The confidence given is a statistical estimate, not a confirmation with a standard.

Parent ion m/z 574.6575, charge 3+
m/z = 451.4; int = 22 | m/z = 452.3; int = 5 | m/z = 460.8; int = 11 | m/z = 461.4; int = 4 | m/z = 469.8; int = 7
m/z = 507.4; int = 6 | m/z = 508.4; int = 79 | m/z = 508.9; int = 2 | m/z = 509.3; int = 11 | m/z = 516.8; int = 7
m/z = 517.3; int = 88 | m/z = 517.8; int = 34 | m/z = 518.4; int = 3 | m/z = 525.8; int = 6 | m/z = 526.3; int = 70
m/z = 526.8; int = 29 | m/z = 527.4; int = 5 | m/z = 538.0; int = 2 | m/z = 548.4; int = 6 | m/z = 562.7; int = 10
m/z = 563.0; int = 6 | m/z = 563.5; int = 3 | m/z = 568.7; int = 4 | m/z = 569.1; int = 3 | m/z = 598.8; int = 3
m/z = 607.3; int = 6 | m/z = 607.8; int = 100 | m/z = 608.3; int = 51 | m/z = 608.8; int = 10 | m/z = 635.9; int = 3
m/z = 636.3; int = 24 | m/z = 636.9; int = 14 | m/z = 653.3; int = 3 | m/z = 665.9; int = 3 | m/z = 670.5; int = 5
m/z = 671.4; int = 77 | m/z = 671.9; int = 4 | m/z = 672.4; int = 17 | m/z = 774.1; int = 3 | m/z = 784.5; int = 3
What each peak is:
ion	m/z
y1 +K(tmtpro)	451.4
y2 +G	508.4
y3 +Y	671.4
y4 +L	784.5
b2 +(tmtpro)-SD	507.4
b8(2+)	526.3
b9(2+) +Y	607.8
b10(2+) +G	636.3
b7-18(2+)	460.8
b8-18(2+)	517.3
y1 isotope	452.3
Rank 1: (tmtpro)-SDASATTLYGK(tmtpro)
Estimated confidence: 0.99
PTMs: a TMTpro tag on the N-terminus and a TMTpro tag on K11; Formula: C63[13C]14H126N14[15N]4O25; Theoretical neutral mass: 1720.9493 Da; Mass error: +0.8 ppm; Bond coverage: 5 of 10; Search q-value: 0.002; Source protein: Kelch-like protein 10 (KLHL10, G7NIJ7); Residues: 424-434; Measured neutral mass: 1720.951 Da; Residues the ladder does not order: S1-D2, A3-T7

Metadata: Species sampled: Macaca mulatta. Recorded for this sample: run type: fraction series; material: seminal fluid; mixed conditions: pre-THC, moderate THC, heavy THC and post-discontinuation samples plus pooled reference. The peptides come from proteins digested with trypsin. These spectra were measured on Orbitrap Fusion. MS2 resolution: low (0.5 m/z tolerance).